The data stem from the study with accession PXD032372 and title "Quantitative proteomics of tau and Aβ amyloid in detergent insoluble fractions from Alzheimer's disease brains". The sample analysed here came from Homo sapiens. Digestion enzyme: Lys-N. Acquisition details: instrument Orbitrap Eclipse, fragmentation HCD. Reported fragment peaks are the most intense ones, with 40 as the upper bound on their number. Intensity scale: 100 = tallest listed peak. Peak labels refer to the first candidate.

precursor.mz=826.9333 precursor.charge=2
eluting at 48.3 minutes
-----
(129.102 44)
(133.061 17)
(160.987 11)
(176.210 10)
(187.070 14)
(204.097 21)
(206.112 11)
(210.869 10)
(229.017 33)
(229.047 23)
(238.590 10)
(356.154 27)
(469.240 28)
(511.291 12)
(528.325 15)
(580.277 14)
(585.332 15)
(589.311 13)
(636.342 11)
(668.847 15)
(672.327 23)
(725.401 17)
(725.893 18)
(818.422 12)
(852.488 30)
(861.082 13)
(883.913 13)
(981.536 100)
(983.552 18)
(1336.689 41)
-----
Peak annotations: 133.06 [y1], 204.10 [y2], 672.33 [y7], 585.33 [b6], 852.49 [b9], 981.54 [b10], 1336.69 [b14], 668.85 [b14++], 187.07 [y2-NH3], 511.29 [b5-NH3], 818.42 [parent-NH3++], 356.15 [int(PSGN)], 469.24 [int(PSGNI)]
Peptide: KVTAQGPGLEPSGNIAN
Probability: 90%
Mods: none
Chemical formula: C70H117N21O25
Calculated monoisotopic mass: 1651.8529 Da
Intensity explained: 56%
Precursor neutral mass: 1651.852 Da
Order not shown by the fragments: K1-G6, P7-L9, P11-N14